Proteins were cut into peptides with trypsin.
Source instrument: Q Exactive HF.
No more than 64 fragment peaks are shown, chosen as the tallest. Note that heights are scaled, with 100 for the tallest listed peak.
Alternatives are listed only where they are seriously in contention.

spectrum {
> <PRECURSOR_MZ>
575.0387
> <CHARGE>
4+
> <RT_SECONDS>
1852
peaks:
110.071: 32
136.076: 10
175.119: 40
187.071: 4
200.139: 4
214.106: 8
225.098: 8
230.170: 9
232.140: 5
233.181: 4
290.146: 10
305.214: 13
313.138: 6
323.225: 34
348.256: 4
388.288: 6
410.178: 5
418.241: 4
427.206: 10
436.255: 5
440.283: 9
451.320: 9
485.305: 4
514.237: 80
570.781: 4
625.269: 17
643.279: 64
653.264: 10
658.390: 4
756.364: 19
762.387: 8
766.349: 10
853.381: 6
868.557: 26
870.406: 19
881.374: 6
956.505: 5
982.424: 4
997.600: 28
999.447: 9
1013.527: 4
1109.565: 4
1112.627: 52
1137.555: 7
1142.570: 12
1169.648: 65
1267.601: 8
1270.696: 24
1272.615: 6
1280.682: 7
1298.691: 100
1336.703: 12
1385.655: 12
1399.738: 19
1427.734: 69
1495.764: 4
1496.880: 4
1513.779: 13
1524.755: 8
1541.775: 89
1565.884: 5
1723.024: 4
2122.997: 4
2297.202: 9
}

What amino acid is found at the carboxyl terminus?
Arginine, i.e. R.

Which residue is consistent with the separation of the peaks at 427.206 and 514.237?
Observed difference: 87.031. Matching residue: serine (S). Residue mass: 87.032.

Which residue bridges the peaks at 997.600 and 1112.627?
Gap: 115.027 | Match: aspartate (D) | Residue mass: 115.027

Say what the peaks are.
  175.119 y1 +R
  290.146 y2 +D
  427.206 y3 +H
  214.106 y3²⁺
  514.237 y4 +S
  643.279 y5 +E
  756.364 y6 +L
  870.406 y7 +N
  999.447 y8 +E
  436.255 b1 +[TMTpro]-M
  868.557 b2 +K[TMTpro]
  997.600 b3 +E
  1112.627 b4 +D
  1169.648 b5 +G
  1298.691 b6 +E
  1427.734 b7 +E
  1541.775 b8 +N
  410.178 y3-NH3
  625.269 y5-H2O
  313.138 y5-H2O²⁺
  853.381 y7-NH3
  982.424 y8-NH3
  1280.682 b6-H2O
  1524.755 b8-NH3
  762.387 b8-H2O²⁺
  1270.696 a6
  1399.738 a7
  1513.779 a8
  570.781 precursor-NH3⁴⁺
  187.071 internal GE
  225.098 internal SH
  110.071 H immonium
  305.214 tag ion

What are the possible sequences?
[TMTpro]-MK[TMTpro]EDGEENLESHDR
Posterior probability: 99%

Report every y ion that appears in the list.
y1, y2, y3, y4, y5, y6, y7 and y8.

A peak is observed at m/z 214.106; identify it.
m/z 214.106 corresponds to y3²⁺, i.e. the last 3 residues (HDR), charge 2+.

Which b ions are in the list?
b1, b2, b3, b4, b5, b6, b7 and b8.

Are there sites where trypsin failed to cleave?
Yes, 1; the enzyme did not cut after K2.